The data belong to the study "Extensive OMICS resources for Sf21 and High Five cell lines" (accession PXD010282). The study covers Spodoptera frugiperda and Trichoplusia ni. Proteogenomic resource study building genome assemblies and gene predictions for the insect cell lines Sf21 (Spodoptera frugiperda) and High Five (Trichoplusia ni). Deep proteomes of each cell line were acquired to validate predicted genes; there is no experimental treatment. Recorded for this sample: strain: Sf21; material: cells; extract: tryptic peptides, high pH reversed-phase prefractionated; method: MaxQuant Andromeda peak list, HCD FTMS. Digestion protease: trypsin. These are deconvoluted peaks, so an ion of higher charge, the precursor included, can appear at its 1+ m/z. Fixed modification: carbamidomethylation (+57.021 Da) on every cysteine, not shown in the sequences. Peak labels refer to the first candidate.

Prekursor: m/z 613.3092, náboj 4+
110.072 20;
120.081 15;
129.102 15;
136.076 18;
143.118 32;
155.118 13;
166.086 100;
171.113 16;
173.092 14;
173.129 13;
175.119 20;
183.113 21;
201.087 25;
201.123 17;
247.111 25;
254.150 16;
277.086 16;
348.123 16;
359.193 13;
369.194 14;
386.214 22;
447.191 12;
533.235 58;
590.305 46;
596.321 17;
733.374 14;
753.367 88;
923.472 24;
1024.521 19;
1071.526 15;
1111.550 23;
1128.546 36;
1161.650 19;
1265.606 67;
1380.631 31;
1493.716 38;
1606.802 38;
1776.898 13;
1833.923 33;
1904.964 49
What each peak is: y4 at 533.235, y9 at 1071.526, y10 +G at 1128.546, y11 +H at 1265.606, y12 +D at 1380.631, y13 +L at 1493.716, y14 +L at 1606.802, y16 +GL at 1776.898, y17 +G at 1833.923, y18 +A at 1904.964, b2 +VM[+15.9949] at 247.111, b4 +EA at 447.191, y1-H2O at 129.102, b2-CH4SO at 183.113, internal-M[+15.9949]EA at 348.123, imm. H at 110.072
Call: VM[+15.9949]EAVAGGLLLDHGPGLRDPCEK, high, 99%
Calculated monoisotopic mass: 2449.2094 Da; Matched intensity: 44%; Cleavages seen: 12 of 22; Stretches of unproven order: V1-M2, E3-A4, G8-L9, P15-D19, P20-K23